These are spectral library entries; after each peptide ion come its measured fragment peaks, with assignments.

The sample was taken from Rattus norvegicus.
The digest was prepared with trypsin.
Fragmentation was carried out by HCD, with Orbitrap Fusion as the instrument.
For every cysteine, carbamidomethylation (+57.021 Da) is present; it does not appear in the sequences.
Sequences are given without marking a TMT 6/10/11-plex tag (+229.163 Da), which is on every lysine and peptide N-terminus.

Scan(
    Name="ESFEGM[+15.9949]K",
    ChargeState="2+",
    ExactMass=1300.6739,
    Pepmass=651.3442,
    peak_list=[(173.149, 2), (175.119, 2), (175.156, 1), (176.159, 2), (186.153, 2), (188.159, 3), (207.113, 2), (230.170, 40, "tag ion"), (230.177, 2), (248.181, 3), (260.204, 3), (273.212, 8), (287.228, 1), (301.244, 5), (331.218, 11, "a1"), (332.286, 3), (359.213, 15, "b1"), (376.240, 1), (376.276, 12, "y1"), (387.292, 2), (402.255, 1), (418.250, 6, "a2"), (446.245, 11, "b2"), (459.313, 4, "y2-CH4SO"), (495.288, 1), (516.335, 15, "y3-CH4SO"), (552.309, 1), (554.332, 2), (565.319, 13, "a3"), (575.303, 2, "b3-H2O"), (576.328, 3), (583.335, 5), (593.314, 8, "b3"), (610.340, 4), (619.346, 100, "parent-CH4SO^2+"), (627.367, 1), (636.356, 1), (643.833, 6), (645.377, 7, "y4-CH4SO"), (693.377, 1), (694.362, 10, "a4"), (722.356, 14, "b4"), (779.378, 7, "b5"), (792.446, 5, "y5-CH4SO"), (834.421, 1), (836.399, 2), (862.415, 5, "b6-CH4SO"), (879.477, 11, "y6-CH4SO"), (880.425, 5), (921.429, 1), (923.431, 7), (927.451, 1), (990.509, 1), (1008.521, 7), (1050.537, 1), (1061.551, 1), (1062.539, 2), (1065.548, 2), (1079.559, 17), (1080.556, 20), (1082.567, 14), (1083.564, 16)]
)
P(correct): 99%

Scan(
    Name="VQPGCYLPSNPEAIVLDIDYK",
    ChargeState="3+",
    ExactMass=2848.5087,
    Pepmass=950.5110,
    peak_list=[(136.076, 24, "Y immonium"), (167.081, 6, "int(PS-H2O)"), (181.598, 5), (185.092, 4, "int(PS)"), (185.165, 5, "int(IV-CO)"), (195.076, 3), (199.108, 17, "int(PE-CO)"), (201.123, 5), (212.103, 5, "int(NP)"), (213.159, 4, "int(IV)"), (224.103, 4), (227.102, 42, "int(PE)"), (230.170, 46, "tag ion"), (236.103, 4), (271.140, 5), (281.124, 21, "int(PSN-H2O)"), (298.140, 51, "int(PEA)"), (299.135, 22, "int(PSN)"), (301.244, 10, "a1"), (306.189, 5), (307.092, 5), (314.703, 4), (315.112, 5, "int(PGC)"), (324.119, 4), (328.187, 5, "int(VLD)"), (329.239, 25, "b1"), (340.700, 4), (341.146, 5, "int(NPE)"), (376.276, 34, "y1"), (383.229, 10), (386.205, 5), (411.224, 9, "int(PEAI)"), (412.183, 3, "int(NPEA)"), (422.232, 5), (429.303, 8, "a2"), (450.181, 4), (457.298, 84, "b2"), (478.176, 5, "int(PGCY)"), (497.236, 5), (508.204, 5), (525.231, 11, "int(PSNPE)"), (539.340, 82, "y2"), (563.265, 4), (591.260, 4, "int(PGCYL)"), (596.268, 7, "int(PSNPEA)"), (611.372, 11, "b4"), (654.367, 34, "y3"), (680.394, 15), (743.408, 15, "a5"), (767.451, 27, "y4"), (771.403, 50, "b5"), (777.878, 7), (843.457, 5), (882.478, 30, "y5"), (906.471, 27, "a6"), (934.466, 80, "b6"), (995.562, 29, "y6"), (1019.556, 21, "a7"), (1047.550, 100, "b7"), (1094.630, 16, "y7"), (1207.715, 4, "y8"), (1231.636, 7, "b9"), (1278.751, 3, "y9"), (1345.678, 19, "b10")]
)
P(correct): 99%

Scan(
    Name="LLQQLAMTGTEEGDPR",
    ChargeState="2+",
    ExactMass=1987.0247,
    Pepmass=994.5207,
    peak_list=[(120.081, 5), (136.076, 3), (140.082, 6), (145.076, 6), (157.076, 4), (157.109, 2, "y1-H2O"), (158.092, 10, "y1-NH3"), (169.097, 2), (169.133, 3), (173.150, 4), (174.103, 6), (175.119, 54, "y1"), (176.160, 3), (181.097, 2), (185.092, 2), (186.153, 4), (188.160, 6), (195.113, 2), (197.129, 2), (201.066, 4), (212.139, 2), (213.124, 3), (230.170, 74, "tag ion"), (233.129, 2), (240.098, 2), (241.082, 2), (242.150, 2, "int(LQ)"), (248.181, 17), (254.161, 6, "y2-H2O"), (255.145, 15, "y2-NH3"), (258.091, 3), (272.172, 100, "y2"), (315.260, 23, "a1"), (343.255, 29, "b1"), (345.225, 4), (359.204, 6), (370.209, 3, "int(LQQ)"), (376.277, 7), (428.344, 3, "a2"), (444.302, 3), (456.339, 12, "b2"), (458.281, 4), (473.365, 3), (501.325, 3), (556.403, 3, "a3"), (584.398, 12, "b3"), (601.425, 4), (602.373, 4), (621.346, 3), (684.461, 3, "a4"), (688.422, 3), (712.457, 11, "b4"), (716.416, 10), (722.393, 2), (787.453, 7), (789.376, 3), (825.541, 5, "b5"), (888.501, 3), (889.505, 3), (896.580, 4, "b6"), (916.495, 9), (1015.561, 2), (1305.625, 3), (1307.631, 2)]
)
P(correct): 99%

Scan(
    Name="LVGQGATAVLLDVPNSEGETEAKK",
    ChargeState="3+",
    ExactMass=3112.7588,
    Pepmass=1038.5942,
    peak_list=[(138.055, 10), (155.081, 4), (167.081, 4), (173.150, 4), (175.156, 5), (181.598, 22), (188.159, 8), (199.180, 4), (211.180, 10), (212.103, 23, "int(PN)"), (229.166, 4), (230.170, 100, "tag ion"), (239.175, 5), (248.180, 12), (283.140, 5), (299.136, 3, "int(PNS)"), (313.244, 4), (314.205, 6), (315.259, 20, "a1"), (342.203, 11, "int(LLD)"), (342.716, 16), (343.255, 40, "b1"), (376.277, 30, "y1"), (378.235, 9), (405.755, 6), (410.748, 4), (411.239, 6), (414.329, 4, "a2"), (419.753, 31), (428.178, 4, "int(PNSE)"), (428.758, 19), (441.274, 5, "int(VLLD)"), (442.323, 26, "b2"), (447.313, 7), (455.272, 21), (499.344, 15, "b3"), (516.372, 9), (599.407, 6, "a4"), (627.403, 31, "b4"), (657.450, 13), (667.397, 3, "b5-NH3"), (684.425, 33, "b5"), (727.466, 9, "a6"), (733.534, 9, "y2"), (755.462, 29, "b6"), (804.571, 11, "y3"), (812.483, 6), (824.450, 6, "y11^2+"), (828.512, 4, "a7"), (838.499, 19, "b7-H2O"), (856.509, 23, "b7"), (899.550, 7, "a8"), (909.537, 11, "b8-H2O"), (927.547, 45, "b8"), (933.614, 6, "y4"), (998.620, 6, "a9"), (1026.614, 20, "b9"), (1034.662, 11, "y5"), (1139.700, 9, "b10"), (1220.727, 10, "y7"), (1367.811, 7, "b12"), (1436.804, 4, "y9"), (1490.776, 3), (1647.904, 4, "y11")]
)
P(correct): 99%